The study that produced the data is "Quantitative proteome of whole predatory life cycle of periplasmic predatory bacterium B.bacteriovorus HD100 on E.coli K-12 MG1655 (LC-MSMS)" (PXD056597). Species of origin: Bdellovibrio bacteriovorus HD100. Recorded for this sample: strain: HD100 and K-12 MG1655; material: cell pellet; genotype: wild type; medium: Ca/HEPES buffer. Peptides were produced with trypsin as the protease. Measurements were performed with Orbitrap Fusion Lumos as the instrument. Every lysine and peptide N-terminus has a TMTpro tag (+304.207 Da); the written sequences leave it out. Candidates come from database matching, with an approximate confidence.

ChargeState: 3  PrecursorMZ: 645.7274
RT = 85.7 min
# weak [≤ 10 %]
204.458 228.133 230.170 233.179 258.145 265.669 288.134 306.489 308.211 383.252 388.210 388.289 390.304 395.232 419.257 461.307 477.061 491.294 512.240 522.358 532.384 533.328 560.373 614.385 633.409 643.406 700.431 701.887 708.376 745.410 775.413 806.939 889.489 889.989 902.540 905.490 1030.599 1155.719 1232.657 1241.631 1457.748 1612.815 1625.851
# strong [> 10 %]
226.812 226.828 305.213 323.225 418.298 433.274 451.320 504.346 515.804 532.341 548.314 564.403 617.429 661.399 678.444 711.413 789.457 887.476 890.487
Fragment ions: 451.320 = y1 +K | 564.403 = y2 +L | 678.444 = y3 +N | 491.294 = b1 +W | 548.314 = b2 +G | 661.399 = b3 +L | 789.457 = b4 +Q | 902.540 = b5 +L | 1030.599 = b6 +Q | 633.409 = a3 | 305.213 = intact tag
Assignment: WGLQLQNLNLK, probability 80%; WGLQLQNINLK, probability 20%
The I/L forms fit the peaks equally well.
Precursor neutral mass: 1934.160 Da